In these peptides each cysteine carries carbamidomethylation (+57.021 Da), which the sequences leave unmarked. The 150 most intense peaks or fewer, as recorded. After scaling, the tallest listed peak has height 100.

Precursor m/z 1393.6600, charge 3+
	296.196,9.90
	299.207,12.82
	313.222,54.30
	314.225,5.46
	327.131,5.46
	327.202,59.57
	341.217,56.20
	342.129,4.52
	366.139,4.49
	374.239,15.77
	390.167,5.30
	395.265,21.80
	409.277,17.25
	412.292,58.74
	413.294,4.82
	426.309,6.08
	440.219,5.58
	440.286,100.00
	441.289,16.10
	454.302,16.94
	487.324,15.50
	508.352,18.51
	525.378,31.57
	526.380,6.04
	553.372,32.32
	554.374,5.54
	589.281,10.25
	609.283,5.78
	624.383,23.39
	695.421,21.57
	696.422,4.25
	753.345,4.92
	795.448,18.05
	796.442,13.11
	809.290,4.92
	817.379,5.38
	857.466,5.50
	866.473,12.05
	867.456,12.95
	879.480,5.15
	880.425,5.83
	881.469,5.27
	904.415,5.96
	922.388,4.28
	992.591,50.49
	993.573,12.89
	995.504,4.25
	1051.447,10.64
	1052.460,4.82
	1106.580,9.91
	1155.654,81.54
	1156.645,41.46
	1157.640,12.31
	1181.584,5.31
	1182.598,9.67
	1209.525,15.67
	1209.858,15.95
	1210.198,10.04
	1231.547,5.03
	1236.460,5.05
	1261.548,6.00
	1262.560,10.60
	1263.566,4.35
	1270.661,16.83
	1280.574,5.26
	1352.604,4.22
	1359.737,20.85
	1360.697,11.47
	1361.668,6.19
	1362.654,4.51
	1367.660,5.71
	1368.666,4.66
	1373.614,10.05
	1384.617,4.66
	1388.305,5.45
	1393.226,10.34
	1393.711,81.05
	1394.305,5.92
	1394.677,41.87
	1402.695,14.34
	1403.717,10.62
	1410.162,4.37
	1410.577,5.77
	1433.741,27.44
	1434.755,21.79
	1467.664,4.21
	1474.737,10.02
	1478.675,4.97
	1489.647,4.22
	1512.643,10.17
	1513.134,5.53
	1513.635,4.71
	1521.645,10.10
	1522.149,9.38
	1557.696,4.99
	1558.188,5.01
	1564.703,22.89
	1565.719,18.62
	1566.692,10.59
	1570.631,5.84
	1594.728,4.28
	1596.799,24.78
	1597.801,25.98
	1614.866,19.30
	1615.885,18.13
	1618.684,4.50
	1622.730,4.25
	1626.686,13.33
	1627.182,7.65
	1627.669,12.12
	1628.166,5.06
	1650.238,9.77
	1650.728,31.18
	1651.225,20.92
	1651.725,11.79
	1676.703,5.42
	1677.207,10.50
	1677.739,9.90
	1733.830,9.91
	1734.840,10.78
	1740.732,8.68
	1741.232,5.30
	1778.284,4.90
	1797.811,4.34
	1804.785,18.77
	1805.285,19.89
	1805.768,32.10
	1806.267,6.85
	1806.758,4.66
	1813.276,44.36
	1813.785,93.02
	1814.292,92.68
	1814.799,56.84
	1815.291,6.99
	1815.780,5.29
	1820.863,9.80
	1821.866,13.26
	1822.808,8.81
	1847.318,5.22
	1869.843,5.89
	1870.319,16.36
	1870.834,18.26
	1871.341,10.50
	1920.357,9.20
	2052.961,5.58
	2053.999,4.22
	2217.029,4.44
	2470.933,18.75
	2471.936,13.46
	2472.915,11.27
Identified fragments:
313.222  a4
314.225  a4+i
327.131  int. PND
327.202  int. GGIV
341.217  b4
374.239  y3
412.292  a5
413.294  a5+i
440.286  b5
441.289  b5+i
487.324  y4
525.378  a6
526.380  a6+i
553.372  b6
554.374  b6+i
624.383  y5
695.421  y6
696.422  y6+i
879.480  b9
992.591  y9
1155.654  y10
1270.661  y11
1352.604  y22²⁺
1361.668  b13
1433.741  y12
1434.755  y12+i
1474.737  b14
1557.696  y25²⁺
1558.188  y25²⁺+i
1596.799  y13
1597.801  y13+i
1650.238  y27²⁺
1650.728  y27²⁺+i
1651.225  y27²⁺+2i
1651.725  y27²⁺+3i
1676.703  b29-H2O²⁺
1677.207  b29-H2O²⁺+i
1804.785  y30-NH3²⁺
1805.285  y30-NH3²⁺+i
1813.276  y30²⁺
1813.785  y30²⁺+i
1814.292  y30²⁺+2i
1814.799  y30²⁺+3i
1820.863  y15
1821.866  y15+i
1869.843  y31²⁺
2052.961  y17
Assignment: LGGIVLPNDGQCHLENNMYTMSHYYDYPSIAHLVQK isolated at M+1
Confidence: 0.85
Mods: only the fixed ones | Elemental formula: C185H277N49O56S3 | Theoretical neutral mass: 4176.9496 Da | Bond coverage: 18 of 35 | Observed mass: 4177.958 Da (M+1 peak) | Residues the ladder does not order: L1-I4, P7-D9, G10-Q11, C12-H13, E15-Y19, T20-M21, S22-H23, P28-I30, V34-K36

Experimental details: The sample was taken from Homo sapiens. Conditions of this sample: strain: OVISE; material: cultured cells; genotype: ARID1A mutant with tet-inducible wild-type ARID1A; treatment: vehicle (DMSO); time: 96 h; medium: RPMI 1640 with 10% fetal calf serum. Cleavage enzyme: trypsin. The peptide ions were fragmented by HCD.